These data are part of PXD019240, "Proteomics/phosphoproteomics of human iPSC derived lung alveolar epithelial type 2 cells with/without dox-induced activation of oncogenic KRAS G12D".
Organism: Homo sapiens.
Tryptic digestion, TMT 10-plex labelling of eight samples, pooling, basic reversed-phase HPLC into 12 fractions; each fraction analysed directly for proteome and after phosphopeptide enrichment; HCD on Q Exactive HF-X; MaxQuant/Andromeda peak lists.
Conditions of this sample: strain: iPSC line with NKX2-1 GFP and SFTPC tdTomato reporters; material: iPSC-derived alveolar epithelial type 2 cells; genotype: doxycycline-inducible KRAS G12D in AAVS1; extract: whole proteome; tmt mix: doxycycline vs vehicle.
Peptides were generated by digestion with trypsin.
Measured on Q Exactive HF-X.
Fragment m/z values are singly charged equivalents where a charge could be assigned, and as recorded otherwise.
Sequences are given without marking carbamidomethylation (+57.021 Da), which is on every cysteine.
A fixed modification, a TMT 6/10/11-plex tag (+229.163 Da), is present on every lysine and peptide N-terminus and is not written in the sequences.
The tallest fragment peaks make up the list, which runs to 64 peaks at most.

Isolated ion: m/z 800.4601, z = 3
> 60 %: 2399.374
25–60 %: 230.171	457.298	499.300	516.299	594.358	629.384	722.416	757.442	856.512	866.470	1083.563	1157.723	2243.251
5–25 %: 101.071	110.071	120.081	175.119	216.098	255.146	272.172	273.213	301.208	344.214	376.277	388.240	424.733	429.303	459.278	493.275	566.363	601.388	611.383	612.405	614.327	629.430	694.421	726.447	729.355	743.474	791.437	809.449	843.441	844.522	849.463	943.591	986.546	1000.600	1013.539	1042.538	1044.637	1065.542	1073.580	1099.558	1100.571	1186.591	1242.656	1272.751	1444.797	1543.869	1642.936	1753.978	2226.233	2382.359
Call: ASAGIQVVGDDLTVTNPKR, 99%
Mods: only the fixed ones
Formula: C98[13C]8H181N27[15N]2O33
Calculated monoisotopic mass: 2398.3586 Da
Species: Homo sapiens
Observed mass: 2398.358 Da
Annotation:
immonium Q: 101.071
y1: 175.119
internal SAG: 216.098
whole tag: 230.171
a1: 273.213
b1: 301.208
b2: 388.240
b3: 459.278
b4: 516.299
a5: 601.388
y3-NH3: 612.405
b5: 629.384
y3: 629.430
y4-NH3: 726.447
y4: 743.474
b6: 757.442
y5: 844.522
b7: 856.512
y6: 943.591
y7: 1044.637
y8: 1157.723
b11: 1242.656
y9: 1272.751
y11: 1444.797
y12: 1543.869
y13: 1642.936
y14-NH3: 1753.978
p: 2399.374